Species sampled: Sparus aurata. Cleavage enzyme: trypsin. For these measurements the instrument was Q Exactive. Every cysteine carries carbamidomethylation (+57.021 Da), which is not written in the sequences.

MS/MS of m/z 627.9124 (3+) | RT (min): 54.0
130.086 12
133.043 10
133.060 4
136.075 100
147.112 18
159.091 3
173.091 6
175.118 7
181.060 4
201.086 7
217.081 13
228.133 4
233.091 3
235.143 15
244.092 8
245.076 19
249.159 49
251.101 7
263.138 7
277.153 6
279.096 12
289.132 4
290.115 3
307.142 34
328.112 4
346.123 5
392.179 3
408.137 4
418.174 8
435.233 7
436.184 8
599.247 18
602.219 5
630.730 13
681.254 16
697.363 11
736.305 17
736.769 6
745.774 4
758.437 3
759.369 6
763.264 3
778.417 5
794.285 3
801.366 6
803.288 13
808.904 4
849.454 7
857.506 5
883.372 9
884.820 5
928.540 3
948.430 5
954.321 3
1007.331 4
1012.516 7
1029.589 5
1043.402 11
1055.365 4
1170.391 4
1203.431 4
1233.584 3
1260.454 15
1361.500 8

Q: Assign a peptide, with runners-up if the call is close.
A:
  IYDETGCCFHYECK (0.99)

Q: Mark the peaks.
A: 130.086 = y1-NH3; 133.043 = C(cam) immonium; 136.075 = Y immonium; 147.112 = y1; 217.081 = int DE-CO; 245.076 = int DE; 249.159 = a2; 251.101 = int YD-CO; 277.153 = b2; 279.096 = int YD; 289.132 = y2-H2O; 290.115 = y2-NH3; 307.142 = y2; 328.112 = int DET-H2O; 346.123 = int DET; 392.179 = b3; 408.137 = int YDE; 418.174 = y3-H2O; 436.184 = y3; 599.247 = y4; 602.219 = y8²⁺; 630.730 = y9²⁺; 681.254 = y10²⁺; 736.305 = y5; 736.769 = y11-H2O²⁺; 745.774 = y11²⁺; 794.285 = y12-H2O²⁺; 803.288 = y12²⁺; 883.372 = y6; 884.820 = y13²⁺; 1043.402 = y7; 1203.431 = y8; 1260.454 = y9; 1361.500 = y10

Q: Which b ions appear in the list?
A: b2 and b3.

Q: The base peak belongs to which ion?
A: m/z 136.075 is labelled Y immonium, which refers to the immonium ion of tyrosine.

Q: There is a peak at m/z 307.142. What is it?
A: m/z 307.142 corresponds to y2, i.e. the last 2 residues (CK), charge 1+.